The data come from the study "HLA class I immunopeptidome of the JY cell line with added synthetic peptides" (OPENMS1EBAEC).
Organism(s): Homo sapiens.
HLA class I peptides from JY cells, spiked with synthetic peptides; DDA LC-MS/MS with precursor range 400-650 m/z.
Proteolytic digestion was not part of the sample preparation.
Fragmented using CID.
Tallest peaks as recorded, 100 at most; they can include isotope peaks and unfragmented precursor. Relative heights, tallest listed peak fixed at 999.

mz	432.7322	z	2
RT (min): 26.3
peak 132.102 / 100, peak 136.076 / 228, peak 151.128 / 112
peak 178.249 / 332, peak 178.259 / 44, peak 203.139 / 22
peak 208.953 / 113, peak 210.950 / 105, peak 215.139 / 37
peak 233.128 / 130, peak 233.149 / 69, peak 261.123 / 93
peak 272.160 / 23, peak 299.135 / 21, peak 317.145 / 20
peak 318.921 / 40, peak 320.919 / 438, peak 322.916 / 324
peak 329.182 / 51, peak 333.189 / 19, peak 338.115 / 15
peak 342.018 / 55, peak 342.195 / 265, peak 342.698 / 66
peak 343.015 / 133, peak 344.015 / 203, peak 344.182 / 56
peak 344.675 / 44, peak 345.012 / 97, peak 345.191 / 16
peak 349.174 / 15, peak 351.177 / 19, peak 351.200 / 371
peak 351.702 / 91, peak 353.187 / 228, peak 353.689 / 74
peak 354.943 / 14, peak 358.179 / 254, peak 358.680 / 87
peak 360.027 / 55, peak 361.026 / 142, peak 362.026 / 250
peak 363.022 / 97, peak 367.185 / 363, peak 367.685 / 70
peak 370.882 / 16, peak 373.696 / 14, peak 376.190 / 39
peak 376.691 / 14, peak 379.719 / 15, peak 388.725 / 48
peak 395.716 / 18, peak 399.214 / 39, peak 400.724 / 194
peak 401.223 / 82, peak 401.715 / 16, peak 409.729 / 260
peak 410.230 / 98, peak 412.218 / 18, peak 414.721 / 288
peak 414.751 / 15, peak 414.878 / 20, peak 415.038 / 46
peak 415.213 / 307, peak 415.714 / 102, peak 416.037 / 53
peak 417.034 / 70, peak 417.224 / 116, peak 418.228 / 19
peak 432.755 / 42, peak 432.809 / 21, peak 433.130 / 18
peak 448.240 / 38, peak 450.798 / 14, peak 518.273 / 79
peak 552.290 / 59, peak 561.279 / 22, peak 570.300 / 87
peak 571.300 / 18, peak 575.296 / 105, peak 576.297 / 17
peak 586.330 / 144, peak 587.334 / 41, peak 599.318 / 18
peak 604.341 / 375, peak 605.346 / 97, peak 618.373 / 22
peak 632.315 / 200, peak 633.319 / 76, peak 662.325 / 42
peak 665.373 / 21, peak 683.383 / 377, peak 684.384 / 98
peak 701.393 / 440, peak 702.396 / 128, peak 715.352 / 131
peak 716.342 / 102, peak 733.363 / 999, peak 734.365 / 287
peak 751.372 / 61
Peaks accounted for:
132.102,y1 +L
233.149,y2 +T
448.240,y5 +TGG
604.341,y6 +R
701.393,y7 +P
351.200,y7^2
261.123,b2 +YP
417.224,b3 +R
518.273,b4 +T
575.296,b5 +G
632.315,b6 +G
733.363,b7 +T
367.185,b7^2
215.139,y2-H2O
272.160,y3-H2O
329.182,y4-H2O
586.330,y6-H2O
683.383,y7-H2O
342.195,y7-H2O^2
399.214,b3-H2O
715.352,b7-H2O
716.342,b7-NH3
358.179,b7-H2O^2
233.128,a2
317.145,int. TGGT
570.300,int. PRTGGT
136.076,immonium Y
342.698,y7-H2O^2+i
351.702,y7^2+i
358.680,b7-H2O^2+i
367.685,b7^2+i
418.228,b3+i
571.300,int. PRTGGT+i
576.297,b5+i
587.334,y6-H2O+i
605.346,y6+i
633.319,b6+i
684.384,y7-H2O+i
702.396,y7+i
734.365,b7+i
Peptide matches:
1. YPRTGGTL 99%
Elemental formula: C38H61N11O12; Monoisotopic mass: 863.4501 Da; Error: -0.3 ppm; Bond coverage: 7 of 7; Protein: DENN domain-containing protein 1A (DENND1A, Q8TEH3); Protein positions: 21-28; Species: Homo sapiens; Observed mass: 863.450 Da; Residues the ladder does not order: none